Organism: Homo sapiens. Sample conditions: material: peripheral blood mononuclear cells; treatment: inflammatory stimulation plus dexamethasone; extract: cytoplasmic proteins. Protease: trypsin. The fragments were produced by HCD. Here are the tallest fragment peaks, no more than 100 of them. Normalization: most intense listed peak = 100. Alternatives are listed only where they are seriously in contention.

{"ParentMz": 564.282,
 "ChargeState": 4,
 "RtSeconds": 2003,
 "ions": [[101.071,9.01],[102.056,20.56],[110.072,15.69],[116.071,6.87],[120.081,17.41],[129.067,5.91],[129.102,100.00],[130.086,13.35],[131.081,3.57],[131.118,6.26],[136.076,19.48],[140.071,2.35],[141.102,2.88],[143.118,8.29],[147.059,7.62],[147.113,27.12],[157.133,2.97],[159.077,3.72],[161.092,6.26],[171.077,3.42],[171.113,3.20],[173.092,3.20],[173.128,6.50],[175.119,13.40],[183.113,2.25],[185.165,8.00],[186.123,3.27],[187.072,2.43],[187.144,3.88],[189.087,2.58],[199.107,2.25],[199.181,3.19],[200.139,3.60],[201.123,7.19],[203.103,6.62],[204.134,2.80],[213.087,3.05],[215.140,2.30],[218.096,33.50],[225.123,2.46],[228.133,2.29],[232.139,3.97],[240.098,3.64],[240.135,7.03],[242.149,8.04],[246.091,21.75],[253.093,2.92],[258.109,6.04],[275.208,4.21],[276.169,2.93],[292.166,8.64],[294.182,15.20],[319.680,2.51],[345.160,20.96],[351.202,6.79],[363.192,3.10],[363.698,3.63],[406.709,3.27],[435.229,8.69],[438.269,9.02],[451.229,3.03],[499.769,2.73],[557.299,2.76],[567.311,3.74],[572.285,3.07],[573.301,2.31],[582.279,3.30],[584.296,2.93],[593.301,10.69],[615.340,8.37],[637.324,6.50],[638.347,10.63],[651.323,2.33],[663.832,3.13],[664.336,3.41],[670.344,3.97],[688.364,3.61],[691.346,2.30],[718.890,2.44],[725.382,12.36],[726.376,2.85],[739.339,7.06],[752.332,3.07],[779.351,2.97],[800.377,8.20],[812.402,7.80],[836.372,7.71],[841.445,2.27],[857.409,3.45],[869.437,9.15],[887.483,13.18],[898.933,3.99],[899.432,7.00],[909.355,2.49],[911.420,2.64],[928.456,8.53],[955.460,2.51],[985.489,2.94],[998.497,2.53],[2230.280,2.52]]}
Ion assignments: 147.113 (y1) | 275.208 (y2) | 438.269 (y3) | 567.311 (y4) | 638.347 (y5) | 319.680 (y5^2) | 725.382 (y6) | 363.192 (y6^2) | 812.402 (y7) | 406.709 (y7^2) | 869.437 (y8) | 435.229 (y8^2) | 998.497 (y9) | 663.832 (y12^2) | 898.933 (y16^2) | 955.460 (y17^2) | 637.324 (y17^3) | 670.344 (y18^3) | 246.091 (b2) | 345.160 (b3) | 572.285 (b5) | 928.456 (b8) | 593.301 (b10^2) | 129.102 (y1-H2O) | 130.086 (y1-NH3) | 911.420 (b8-NH3) | 584.296 (b10-H2O^2) | 800.377 (b15-NH3^2) | 147.059 (a1) | 218.096 (a2) | 240.098 (internal AEG-H2O) | 258.109 (internal AEG) | 101.071 (Q immonium) | 102.056 (E immonium) | 136.076 (Y immonium) | 664.336 (y12^2+i) | 899.432 (y16^2+i)
Ranked matches:
1) [Carbamyl]-MAVLNEQVKEAEGSSAEYKK (confident, 99%)
Theoretical neutral mass: 2253.0947 Da
Matched intensity: 58%
Cleavages seen: 15 of 19
Source protein: Nuclear autoantigenic sperm protein (NASP, P49321)
Residues: 618-637
Protein's organism: Homo sapiens
Precursor neutral mass: 2253.099 Da
Residues the ladder does not order: M1-A2, E6-V8, K9-E10